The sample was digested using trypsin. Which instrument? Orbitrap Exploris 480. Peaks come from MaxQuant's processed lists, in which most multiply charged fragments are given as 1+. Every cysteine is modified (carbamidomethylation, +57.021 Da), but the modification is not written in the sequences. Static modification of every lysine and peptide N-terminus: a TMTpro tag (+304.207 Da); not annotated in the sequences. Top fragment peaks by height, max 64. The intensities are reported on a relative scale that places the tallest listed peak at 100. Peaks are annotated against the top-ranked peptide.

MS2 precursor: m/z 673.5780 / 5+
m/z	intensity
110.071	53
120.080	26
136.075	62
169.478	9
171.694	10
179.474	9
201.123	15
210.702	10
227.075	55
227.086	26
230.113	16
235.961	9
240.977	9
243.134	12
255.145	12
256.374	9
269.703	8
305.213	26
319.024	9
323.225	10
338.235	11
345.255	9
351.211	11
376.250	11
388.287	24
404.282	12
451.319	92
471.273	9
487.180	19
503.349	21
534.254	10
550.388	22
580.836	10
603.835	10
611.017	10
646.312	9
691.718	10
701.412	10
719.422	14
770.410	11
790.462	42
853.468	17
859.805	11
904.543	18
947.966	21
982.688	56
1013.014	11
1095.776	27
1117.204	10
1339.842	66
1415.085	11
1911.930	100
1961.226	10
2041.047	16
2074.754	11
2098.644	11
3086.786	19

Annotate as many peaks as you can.
110.071 H immonium; 243.134 internal EL; 305.213 cleaved tag; 404.282 b1; 451.319 y1; 503.349 b2; 550.388 y2; 701.412 b4-H2O; 719.422 b4; 770.410 b12 2+; 790.462 b5; 947.966 b16-NH3 2+; 982.688 y3; 1013.014 b17 2+; 1095.776 y4; 1339.842 y6; 1911.930 b16

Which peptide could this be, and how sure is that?
#1 VVESAIANAEHNEGADIDELKVK [99%]

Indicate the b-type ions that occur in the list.
b1, b2, b4, b5, b12, b16 and b17.

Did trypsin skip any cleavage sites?
1 (after K21).

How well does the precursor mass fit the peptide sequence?
m/z calculated: 673.5773. Resulting error: +1.0 ppm.

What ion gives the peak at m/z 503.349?
For m/z 503.349, the assignment is b2: the first 2 residues (VV), charge 1+.